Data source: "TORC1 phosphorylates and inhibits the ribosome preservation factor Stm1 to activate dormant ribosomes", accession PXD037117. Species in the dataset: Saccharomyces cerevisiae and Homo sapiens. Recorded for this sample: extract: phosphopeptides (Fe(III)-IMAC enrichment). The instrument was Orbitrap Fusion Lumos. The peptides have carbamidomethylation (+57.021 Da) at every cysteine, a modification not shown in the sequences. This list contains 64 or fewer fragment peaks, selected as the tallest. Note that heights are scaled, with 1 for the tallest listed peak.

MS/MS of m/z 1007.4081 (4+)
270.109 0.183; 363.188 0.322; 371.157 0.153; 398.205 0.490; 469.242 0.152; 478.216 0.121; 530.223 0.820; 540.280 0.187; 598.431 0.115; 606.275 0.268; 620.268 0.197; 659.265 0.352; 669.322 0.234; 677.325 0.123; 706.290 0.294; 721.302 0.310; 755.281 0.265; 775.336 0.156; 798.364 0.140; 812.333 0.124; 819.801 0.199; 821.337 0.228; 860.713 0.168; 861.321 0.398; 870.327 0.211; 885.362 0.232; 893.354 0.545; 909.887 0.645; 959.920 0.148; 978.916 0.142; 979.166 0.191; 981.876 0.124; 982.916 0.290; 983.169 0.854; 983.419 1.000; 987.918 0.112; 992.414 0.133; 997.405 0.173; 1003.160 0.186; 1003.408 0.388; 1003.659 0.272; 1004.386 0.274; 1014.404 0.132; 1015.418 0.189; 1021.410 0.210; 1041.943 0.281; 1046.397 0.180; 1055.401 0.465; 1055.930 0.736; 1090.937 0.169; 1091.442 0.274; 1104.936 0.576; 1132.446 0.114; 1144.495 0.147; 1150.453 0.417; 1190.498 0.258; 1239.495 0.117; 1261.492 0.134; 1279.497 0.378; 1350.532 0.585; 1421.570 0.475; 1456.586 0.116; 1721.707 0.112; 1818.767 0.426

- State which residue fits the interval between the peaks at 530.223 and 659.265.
  Between the peaks lies a gap of 129.042, matching glutamate (E), for which the residue mass is 129.043.

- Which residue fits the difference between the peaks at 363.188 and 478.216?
  For a gap of 115.028, the match is aspartate (D), with residue mass 115.027.

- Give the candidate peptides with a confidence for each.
  1. REEDEPEERS[Phospho]GDETPGSEVPGDKAAEEQGDDQDSEK [almost certain]

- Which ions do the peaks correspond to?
  270.109 int(PGD), 363.188 y3, 371.157 int(PGSE), 398.205 int(PGDK), 469.242 int(PGDKA), 478.216 y4, 530.223 b4, 540.280 int(PGDKAA), 606.275 y5, 620.268 b10-H3PO4 2+, 659.265 b5, 706.290 b12-H3PO4 2+, 721.302 y6, 755.281 b12 2+, 775.336 y14 2+, 819.801 b13 2+, 821.337 b14-H3PO4 2+, 861.321 b14-H2O 2+, 870.327 b14 2+, 885.362 b7, 893.354 y8, 909.887 y17 2+, 981.876 b17-H2O 2+, 982.916 precursor-H3PO4 4+, 983.169 precursor-H3PO4 4+ iso1, 983.419 precursor-H3PO4 4+ iso2, 1003.160 precursor-NH3 4+, 1003.408 y9-H2O, 1004.386 y9-NH3, 1014.404 b8, 1021.410 y9, 1046.397 b18-H2O 2+, 1055.401 b18 2+, 1104.936 b19 2+, 1132.446 y10-H2O, 1144.495 y22 2+, 1150.453 y10, 1190.498 b22-H3PO4 2+, 1239.495 b22 2+, 1261.492 y11-H2O, 1279.497 y11, 1350.532 y12, 1421.570 y13, 1721.707 y16, 1818.767 y17

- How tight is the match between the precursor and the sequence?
  theoretical_mz=1007.4084; error=-0.3 ppm.